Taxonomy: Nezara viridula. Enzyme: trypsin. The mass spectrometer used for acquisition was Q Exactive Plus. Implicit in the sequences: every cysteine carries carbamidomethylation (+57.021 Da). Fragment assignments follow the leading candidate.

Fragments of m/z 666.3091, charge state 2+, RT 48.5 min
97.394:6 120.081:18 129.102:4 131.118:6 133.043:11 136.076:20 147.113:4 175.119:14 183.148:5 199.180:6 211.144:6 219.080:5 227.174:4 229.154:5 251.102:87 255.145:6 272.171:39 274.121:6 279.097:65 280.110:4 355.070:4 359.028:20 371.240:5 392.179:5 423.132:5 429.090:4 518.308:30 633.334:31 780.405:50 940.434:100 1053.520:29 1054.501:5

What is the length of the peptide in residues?
Residue count: 10.

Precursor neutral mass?
A neutral mass of 1330.604 Da follows from (m/z − 1.00728) × 2.

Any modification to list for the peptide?
No, there is none to report.

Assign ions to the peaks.
m/z 940.434: y(7)
m/z 251.102: a(2)
m/z 279.097: b(2)
m/z 780.405: y(6)
m/z 272.171: y(2)
m/z 633.334: y(5)
m/z 518.308: y(4)
m/z 1053.520: y(8)
m/z 136.076: imm(Y)
m/z 120.081: imm(F)
m/z 175.119: y(1)
m/z 133.043: imm(C(cam))
m/z 255.145: y(2)-NH3
m/z 274.121: internal IC
m/z 392.179: b(3)
m/z 423.132: internal CFD
m/z 371.240: y(3)

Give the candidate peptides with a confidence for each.
1) DYICFDFVPR	almost certain